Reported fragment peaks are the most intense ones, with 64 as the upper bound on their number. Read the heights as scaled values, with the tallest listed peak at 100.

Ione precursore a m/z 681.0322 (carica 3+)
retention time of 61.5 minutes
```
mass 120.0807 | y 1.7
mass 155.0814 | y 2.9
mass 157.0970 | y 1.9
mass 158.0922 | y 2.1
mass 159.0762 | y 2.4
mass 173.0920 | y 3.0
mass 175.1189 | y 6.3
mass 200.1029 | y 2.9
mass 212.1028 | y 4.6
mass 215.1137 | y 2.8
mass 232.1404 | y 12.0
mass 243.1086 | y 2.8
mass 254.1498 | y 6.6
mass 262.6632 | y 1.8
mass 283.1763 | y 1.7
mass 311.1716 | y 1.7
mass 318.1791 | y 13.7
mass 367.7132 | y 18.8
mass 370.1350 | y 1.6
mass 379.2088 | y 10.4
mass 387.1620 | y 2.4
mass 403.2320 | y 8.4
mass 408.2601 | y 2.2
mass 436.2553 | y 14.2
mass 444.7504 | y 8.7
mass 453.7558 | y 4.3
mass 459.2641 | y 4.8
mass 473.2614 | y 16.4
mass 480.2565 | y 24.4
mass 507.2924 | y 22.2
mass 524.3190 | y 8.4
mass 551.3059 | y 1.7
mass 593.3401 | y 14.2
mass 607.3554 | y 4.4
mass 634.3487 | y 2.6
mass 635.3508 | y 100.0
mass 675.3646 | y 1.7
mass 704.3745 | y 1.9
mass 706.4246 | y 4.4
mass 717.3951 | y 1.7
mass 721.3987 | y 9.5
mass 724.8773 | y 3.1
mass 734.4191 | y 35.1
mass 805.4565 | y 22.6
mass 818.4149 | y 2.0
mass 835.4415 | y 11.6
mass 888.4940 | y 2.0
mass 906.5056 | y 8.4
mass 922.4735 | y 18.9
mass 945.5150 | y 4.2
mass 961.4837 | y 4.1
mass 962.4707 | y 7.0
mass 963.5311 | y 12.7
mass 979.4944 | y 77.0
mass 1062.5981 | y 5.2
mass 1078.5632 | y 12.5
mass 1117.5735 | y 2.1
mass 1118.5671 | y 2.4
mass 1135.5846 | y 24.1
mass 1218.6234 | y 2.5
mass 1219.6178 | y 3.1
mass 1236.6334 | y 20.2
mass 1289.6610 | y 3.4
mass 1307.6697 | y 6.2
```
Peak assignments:
175.1189,y1
232.1404,y2
379.2088,y3
480.2565,y4
593.3401,y5
721.3987,y6
835.4415,y7
922.4735,y8
979.4944,y9
1078.5632,y10
1135.5846,y11
1236.6334,y12
1307.6697,y13
436.2553,b1
507.2924,b2
635.3508,b3
734.4191,b4
805.4565,b5
906.5056,b6
963.5311,b7
1062.5981,b8
158.0922,y1-NH3
215.1137,y2-NH3
704.3745,y6-NH3
818.4149,y7-NH3
961.4837,y9-H2O
962.4707,y9-NH3
1117.5735,y11-H2O
1118.5671,y11-NH3
1218.6234,y12-H2O
1289.6610,y13-H2O
717.3951,b4-NH3
888.4940,b6-H2O
945.5150,b7-H2O
408.2601,a1
607.3554,a3
706.4246,a4
155.0814,int. AT-H2O
157.0970,int. GV
159.0762,int. TG
173.0920,int. AT
200.1029,int. AQ
243.1086,int. NQ
387.1620,int. GSNQ
120.0807,imm. F
1219.6178,y12-H2O M+1
Rank 1: [+304.2071]-MAQVATGVGSNQITFGR
Reliability: 99%
Mods: a TMTpro tag on the N-terminus | Formula: C81[13C]7H146N24[15N]2O27S | Monoisotopic mass: 2040.0747 Da | Explained intensity: 83% | Taxon: Mus musculus | Measured neutral mass: 2040.075 Da | Order not fixed by the main ion series: none

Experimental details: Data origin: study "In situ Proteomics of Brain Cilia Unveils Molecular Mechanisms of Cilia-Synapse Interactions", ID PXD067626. This one is from Mus musculus. The sample: extract: streptavidin-enriched biotinylated proteins; fraction: fraction 10. Cleaved with trypsin. For these spectra the fragmentation method was HCD.